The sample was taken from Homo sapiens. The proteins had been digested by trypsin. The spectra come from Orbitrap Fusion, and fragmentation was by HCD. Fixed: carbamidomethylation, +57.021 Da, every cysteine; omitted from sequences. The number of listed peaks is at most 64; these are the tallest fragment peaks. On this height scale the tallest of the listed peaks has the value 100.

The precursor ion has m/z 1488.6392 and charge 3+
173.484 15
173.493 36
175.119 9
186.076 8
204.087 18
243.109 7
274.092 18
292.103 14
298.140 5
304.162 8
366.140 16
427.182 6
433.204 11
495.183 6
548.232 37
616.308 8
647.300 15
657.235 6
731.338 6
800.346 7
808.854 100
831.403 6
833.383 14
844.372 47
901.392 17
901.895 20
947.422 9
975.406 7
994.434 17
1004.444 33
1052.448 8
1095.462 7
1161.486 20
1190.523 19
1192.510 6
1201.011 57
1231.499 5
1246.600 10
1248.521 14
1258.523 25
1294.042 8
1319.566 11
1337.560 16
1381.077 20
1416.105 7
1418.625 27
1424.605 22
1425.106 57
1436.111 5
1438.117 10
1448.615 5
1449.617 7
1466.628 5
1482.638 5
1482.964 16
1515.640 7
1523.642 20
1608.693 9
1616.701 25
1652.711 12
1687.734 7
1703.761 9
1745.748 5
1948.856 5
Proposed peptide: NQPYIDDEWSGLN[+0.9840]GLSSADPNSDWNAPAEEWGNWVDEER
How sure: moderate, 80%
Lower-ranked matches: other (very weak, 20%)
Marked peaks:
m/z 175.119: y1
m/z 304.162: y2
m/z 433.204: y3
m/z 548.232: y4
m/z 647.300: y5
m/z 833.383: y6
m/z 947.422: y7
m/z 1004.444: y8
m/z 1190.523: y9
m/z 1319.566: y10
m/z 1448.615: y11
m/z 1616.701: y13
m/z 808.854: y13^2
m/z 1687.734: y14
m/z 844.372: y14^2
m/z 901.392: y15^2
m/z 994.434: y16^2
m/z 1095.462: y18^2
m/z 1201.011: y20^2
m/z 1258.523: y21^2
m/z 1294.042: y22^2
m/z 1337.560: y23^2
m/z 1381.077: y24^2
m/z 1523.642: y27^2
m/z 1608.693: y29^2
m/z 243.109: b2
m/z 616.308: b5
m/z 731.338: b6
m/z 975.406: b8
m/z 1161.486: b9
m/z 1248.521: b10
m/z 1418.625: b12
m/z 1703.761: b15
m/z 1948.856: b18
m/z 800.346: y13-17^2
m/z 1231.499: b10-17
m/z 1515.640: b13-18
m/z 1482.638: parent-18^3
m/z 1482.964: parent-17^3
m/z 298.140: int. PAE
m/z 427.182: int. PAEE
m/z 901.895: y15^2 iso1
m/z 1449.617: y11 iso1